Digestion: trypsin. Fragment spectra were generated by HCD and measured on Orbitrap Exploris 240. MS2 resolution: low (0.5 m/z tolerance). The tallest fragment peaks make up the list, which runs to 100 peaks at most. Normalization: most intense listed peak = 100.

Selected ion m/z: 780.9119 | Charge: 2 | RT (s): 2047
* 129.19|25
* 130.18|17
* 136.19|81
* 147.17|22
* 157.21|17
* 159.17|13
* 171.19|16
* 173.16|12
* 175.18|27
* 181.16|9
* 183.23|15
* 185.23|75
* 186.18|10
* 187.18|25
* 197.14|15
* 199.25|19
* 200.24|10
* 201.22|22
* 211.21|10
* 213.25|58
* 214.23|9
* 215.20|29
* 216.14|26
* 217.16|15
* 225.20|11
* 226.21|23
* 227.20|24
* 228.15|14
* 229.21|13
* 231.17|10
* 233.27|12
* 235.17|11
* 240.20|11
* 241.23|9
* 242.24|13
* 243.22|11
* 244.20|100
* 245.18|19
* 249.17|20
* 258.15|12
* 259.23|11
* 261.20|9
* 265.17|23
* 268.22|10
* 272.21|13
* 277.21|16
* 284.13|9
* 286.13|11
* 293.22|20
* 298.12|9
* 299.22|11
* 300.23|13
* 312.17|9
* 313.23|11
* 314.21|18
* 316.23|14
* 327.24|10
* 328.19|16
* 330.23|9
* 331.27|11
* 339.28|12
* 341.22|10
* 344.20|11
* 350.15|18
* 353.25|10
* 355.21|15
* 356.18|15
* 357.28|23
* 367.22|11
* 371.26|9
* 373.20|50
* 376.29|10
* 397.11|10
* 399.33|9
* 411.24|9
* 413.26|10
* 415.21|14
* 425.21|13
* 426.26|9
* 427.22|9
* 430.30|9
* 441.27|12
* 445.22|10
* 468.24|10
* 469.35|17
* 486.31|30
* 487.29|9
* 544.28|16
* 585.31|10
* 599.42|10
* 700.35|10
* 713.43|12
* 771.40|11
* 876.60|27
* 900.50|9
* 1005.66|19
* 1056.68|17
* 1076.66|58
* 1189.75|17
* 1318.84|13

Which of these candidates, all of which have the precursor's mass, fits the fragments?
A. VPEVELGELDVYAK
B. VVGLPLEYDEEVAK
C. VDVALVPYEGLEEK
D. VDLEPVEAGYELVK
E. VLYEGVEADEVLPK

Answer: E
Matched ions (b and y): 3 for A, 3 for B, 3 for C, 3 for D and 10 for E.

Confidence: 98%
Ions assigned: 147.17 y1 +K, 244.20 y2 +P, 357.28 y3 +L, 585.31 y5 +EV, 700.35 y6 +D, 771.40 y7 +A, 900.50 y8 +E, 1056.68 y10 +GV, 213.25 b2 +VL, 376.29 b3 +Y, 129.19 y1-18, 226.21 y2-18, 227.20 y2-17, 339.28 y3-18, 544.28 b5-18, 185.23 a2, 136.19 imm(Y)